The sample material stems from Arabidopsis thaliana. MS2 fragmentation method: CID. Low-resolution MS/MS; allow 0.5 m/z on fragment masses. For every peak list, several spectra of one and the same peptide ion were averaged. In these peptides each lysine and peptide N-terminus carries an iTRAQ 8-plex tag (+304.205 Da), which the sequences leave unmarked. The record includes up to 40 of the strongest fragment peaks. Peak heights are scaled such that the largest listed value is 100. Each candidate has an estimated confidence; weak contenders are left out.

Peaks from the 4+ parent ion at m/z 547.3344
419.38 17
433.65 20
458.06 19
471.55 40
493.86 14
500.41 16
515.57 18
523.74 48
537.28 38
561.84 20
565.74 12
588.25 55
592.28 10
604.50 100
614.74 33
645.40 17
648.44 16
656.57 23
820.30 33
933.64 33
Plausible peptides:
1. ELTN[Deamidated]GILEAGKK (confidence 0.90)
Modifications: deamidation on N4 | Chemical formula: C76[13C]21H168N23[15N]3O29 | Theoretical neutral mass: 2185.3086 Da | Explained intensity: 32% | Bond coverage: 4 of 11 | Residues whose order the peaks leave open: E1-T3, N4-I6, A9-K12
Fragment annotation: {"b8 2+": 588.25, "b7 2+": 523.74, "b6": 933.64, "b5 or y10 2+": 820.30, "b3": 648.44}